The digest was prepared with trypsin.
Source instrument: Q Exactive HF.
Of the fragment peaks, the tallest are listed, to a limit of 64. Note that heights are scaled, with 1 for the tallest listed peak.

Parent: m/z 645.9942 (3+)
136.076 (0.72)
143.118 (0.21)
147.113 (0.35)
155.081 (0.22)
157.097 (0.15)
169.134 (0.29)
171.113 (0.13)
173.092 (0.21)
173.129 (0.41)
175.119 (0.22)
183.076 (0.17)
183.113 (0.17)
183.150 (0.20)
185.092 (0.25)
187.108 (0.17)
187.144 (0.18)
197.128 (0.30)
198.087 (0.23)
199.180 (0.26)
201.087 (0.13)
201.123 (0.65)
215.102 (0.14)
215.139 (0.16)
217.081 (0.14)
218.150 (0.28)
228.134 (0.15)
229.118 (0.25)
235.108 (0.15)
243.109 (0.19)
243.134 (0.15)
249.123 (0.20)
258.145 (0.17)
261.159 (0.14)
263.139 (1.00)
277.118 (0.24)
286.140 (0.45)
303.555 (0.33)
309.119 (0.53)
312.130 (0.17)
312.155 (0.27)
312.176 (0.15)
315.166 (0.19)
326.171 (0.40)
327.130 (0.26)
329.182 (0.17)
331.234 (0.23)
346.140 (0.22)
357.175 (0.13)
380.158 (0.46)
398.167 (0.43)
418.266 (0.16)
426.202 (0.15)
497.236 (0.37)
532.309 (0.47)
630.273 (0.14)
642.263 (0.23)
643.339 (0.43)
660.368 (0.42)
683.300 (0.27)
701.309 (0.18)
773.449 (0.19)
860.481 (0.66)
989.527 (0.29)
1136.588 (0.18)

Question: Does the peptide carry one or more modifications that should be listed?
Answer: The answer is no.

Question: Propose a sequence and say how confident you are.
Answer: EAGSAVDAVFESIQNSLAK
Confidence: 99%
Close rivals: nothing close

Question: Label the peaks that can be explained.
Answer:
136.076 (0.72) [unassigned]
143.118 (0.21) [unassigned]
147.113 (0.35) [y1]
155.081 (0.22) [unassigned]
157.097 (0.15) [unassigned]
169.134 (0.29) [unassigned]
171.113 (0.13) [unassigned]
173.092 (0.21) [a2]
173.129 (0.41) [unassigned]
175.119 (0.22) [unassigned]
183.076 (0.17) [b2-H2O]
183.113 (0.17) [unassigned]
183.150 (0.20) [unassigned]
185.092 (0.25) [unassigned]
187.108 (0.17) [unassigned]
187.144 (0.18) [unassigned]
197.128 (0.30) [unassigned]
198.087 (0.23) [unassigned]
199.180 (0.26) [unassigned]
201.087 (0.13) [b2]
201.123 (0.65) [y2-NH3]
215.102 (0.14) [unassigned]
215.139 (0.16) [unassigned]
217.081 (0.14) [unassigned]
218.150 (0.28) [y2]
228.134 (0.15) [unassigned]
229.118 (0.25) [unassigned]
235.108 (0.15) [unassigned]
243.109 (0.19) [unassigned]
243.134 (0.15) [unassigned]
249.123 (0.20) [unassigned]
258.145 (0.17) [y5-NH3++]
261.159 (0.14) [unassigned]
263.139 (1.00) [unassigned]
277.118 (0.24) [unassigned]
286.140 (0.45) [internal-AVD]
303.555 (0.33) [unassigned]
309.119 (0.53) [unassigned]
312.130 (0.17) [unassigned]
312.155 (0.27) [unassigned]
312.176 (0.15) [unassigned]
315.166 (0.19) [internal-NSL]
326.171 (0.40) [unassigned]
327.130 (0.26) [b4-H2O]
329.182 (0.17) [internal-SIQ]
331.234 (0.23) [y3]
346.140 (0.22) [unassigned]
357.175 (0.13) [internal-AVDA]
380.158 (0.46) [unassigned]
398.167 (0.43) [b5-H2O]
418.266 (0.16) [y4]
426.202 (0.15) [unassigned]
497.236 (0.37) [b6-H2O]
532.309 (0.47) [y5]
630.273 (0.14) [b7]
642.263 (0.23) [unassigned]
643.339 (0.43) [y6-NH3]
660.368 (0.42) [y6]
683.300 (0.27) [b8-H2O]
701.309 (0.18) [b8]
773.449 (0.19) [y7]
860.481 (0.66) [y8]
989.527 (0.29) [y9]
1136.588 (0.18) [y10]

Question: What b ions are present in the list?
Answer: b2, b7 and b8.

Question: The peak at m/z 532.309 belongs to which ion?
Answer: The ion at m/z 532.309 is y5, corresponding to the last 5 residues (NSLAK), charge 1+.

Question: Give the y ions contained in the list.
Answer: y1, y2, y3, y4, y5, y6, y7, y8, y9 and y10.